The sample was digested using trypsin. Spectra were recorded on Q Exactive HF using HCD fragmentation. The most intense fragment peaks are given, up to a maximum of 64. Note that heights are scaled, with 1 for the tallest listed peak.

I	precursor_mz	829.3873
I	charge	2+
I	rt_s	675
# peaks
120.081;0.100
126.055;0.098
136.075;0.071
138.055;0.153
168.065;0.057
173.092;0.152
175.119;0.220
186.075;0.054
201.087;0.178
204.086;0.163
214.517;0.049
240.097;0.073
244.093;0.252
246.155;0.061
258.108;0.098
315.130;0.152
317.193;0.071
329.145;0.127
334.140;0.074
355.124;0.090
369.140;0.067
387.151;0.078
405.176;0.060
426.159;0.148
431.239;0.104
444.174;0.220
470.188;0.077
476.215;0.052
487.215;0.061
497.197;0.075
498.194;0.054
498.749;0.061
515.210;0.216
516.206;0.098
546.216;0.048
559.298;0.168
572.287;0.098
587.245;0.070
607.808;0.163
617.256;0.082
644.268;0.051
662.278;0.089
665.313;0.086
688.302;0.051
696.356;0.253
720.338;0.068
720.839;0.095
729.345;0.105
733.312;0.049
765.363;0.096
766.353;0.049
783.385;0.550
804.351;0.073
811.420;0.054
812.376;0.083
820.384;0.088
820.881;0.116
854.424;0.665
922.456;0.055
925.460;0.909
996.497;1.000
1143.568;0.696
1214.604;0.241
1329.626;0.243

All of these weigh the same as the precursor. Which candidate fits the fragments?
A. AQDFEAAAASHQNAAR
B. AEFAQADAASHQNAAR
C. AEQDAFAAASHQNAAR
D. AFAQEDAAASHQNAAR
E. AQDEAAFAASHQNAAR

Final answer: C, AEQDAFAAASHQNAAR. Matched b and y ions by option: 15 for A, 13 for B, 25 for C, 15 for D and 18 for E.

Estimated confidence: high, 99%
Annotation: 175.119: y(1); 246.155: y(2); 317.193: y(3); 431.239: y(4); 559.298: y(5); 696.356: y(6); 783.385: y(7); 854.424: y(8); 925.460: y(9); 996.497: y(10); 498.749: y(10)^2+; 1143.568: y(11); 572.287: y(11)^2+; 1214.604: y(12); 607.808: y(12)^2+; 1329.626: y(13); 665.313: y(13)^2+; 729.345: y(14)^2+; 201.087: b(2); 329.145: b(3); 444.174: b(4); 515.210: b(5); 662.278: b(6); 733.312: b(7); 804.351: b(8); 766.353: y(7)-NH3; 720.338: y(14)-H2O^2+; 720.839: y(14)-NH3^2+; 426.159: b(4)-H2O; 497.197: b(5)-H2O; 644.268: b(6)-H2O; 173.092: a(2); 487.215: a(5); 820.384: precursor-H2O^2+; 820.881: precursor-NH3^2+; 240.097: int EQ-H2O; 244.093: int QD; 258.108: int EQ; 315.130: int QDA; 334.140: int DAF; 405.176: int DAFA; 120.081: imm F